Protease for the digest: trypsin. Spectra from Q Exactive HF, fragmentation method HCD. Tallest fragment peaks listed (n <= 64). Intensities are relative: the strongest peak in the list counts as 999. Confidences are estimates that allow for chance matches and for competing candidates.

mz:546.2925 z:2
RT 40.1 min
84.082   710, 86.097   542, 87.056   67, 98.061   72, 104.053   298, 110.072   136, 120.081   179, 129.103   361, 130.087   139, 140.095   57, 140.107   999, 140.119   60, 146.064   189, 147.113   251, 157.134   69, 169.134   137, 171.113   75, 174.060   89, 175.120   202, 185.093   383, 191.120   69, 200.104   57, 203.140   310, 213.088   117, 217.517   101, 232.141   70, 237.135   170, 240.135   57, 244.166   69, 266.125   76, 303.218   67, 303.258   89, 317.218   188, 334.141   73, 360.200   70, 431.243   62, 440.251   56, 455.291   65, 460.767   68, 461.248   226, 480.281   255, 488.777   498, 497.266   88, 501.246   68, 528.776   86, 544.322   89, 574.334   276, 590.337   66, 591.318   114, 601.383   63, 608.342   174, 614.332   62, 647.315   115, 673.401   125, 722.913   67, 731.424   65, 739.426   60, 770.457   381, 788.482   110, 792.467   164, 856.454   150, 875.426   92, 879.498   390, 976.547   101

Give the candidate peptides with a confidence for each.
DPSK[+56.0262]QYGLK (90%)

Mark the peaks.
84.082,Imm-K-NH3
86.097,Imm-L/I
129.103,y1-H2O
130.087,y1-NH3
147.113,y1
185.093,a2
213.088,b2
317.218,y3
431.243,y7-H2O(2+)
440.251,y7(2+)
480.281,y4
488.777,y8(2+)
591.318,y5-NH3
608.342,y5
792.467,y6
879.498,y7
976.547,y8

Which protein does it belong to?
Proliferation-associated protein 2G4 (PA2G4, Q9UQ80), residues 250 to 258.

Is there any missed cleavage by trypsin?
None.

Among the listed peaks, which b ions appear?
b2.

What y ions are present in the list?
y1, y3, y4, y5, y6, y7 and y8.